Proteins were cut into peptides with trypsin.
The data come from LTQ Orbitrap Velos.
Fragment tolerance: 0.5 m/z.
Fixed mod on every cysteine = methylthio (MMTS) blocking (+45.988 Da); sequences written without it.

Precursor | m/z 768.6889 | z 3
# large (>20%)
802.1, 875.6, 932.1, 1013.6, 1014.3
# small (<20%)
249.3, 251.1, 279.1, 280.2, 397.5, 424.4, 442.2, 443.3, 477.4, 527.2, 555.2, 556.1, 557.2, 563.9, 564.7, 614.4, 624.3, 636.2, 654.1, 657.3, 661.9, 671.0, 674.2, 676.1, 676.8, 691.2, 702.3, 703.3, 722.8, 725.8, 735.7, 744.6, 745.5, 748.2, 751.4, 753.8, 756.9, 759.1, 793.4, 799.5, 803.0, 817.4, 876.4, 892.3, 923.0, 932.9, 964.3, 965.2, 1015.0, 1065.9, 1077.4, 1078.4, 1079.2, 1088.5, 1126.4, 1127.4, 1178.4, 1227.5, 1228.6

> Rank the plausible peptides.
CEYLFDFITPAACHLDLIK [0.99]

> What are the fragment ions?
y10 = 1126.4, y10++ = 563.9, y11 = 1227.5, y11++ = 614.4, y12++ = 671.0, y13++ = 744.6, y14++ = 802.1, y15++ = 875.6, y16++ = 932.1, y17++ = 1013.6, y17+++ = 676.1, b2 = 279.1, b3 = 442.2, b4 = 555.2, b5 = 702.3, b7 = 964.3, b8 = 1077.4, a2 = 251.1, a4 = 527.2, b17-H2O++ or b17-NH3++ = 1014.3, b3 isotope = 443.3, b4 isotope = 556.1, b5 isotope = 703.3, b7 isotope = 965.2, y10 isotope = 1127.4, y11 isotope = 1228.6

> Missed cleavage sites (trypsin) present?
Missed cleavages: none.

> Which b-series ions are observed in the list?
b2, b3, b4, b5, b7 and b8.

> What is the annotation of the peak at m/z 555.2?
The peak at m/z 555.2 belongs to b4, i.e. the first 4 residues (CEYL), charge 1+.

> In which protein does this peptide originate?
Glucosidase 2 subunit beta (BEMITA_LOCUS9244, A0A9P0AF82), residues 501 to 519.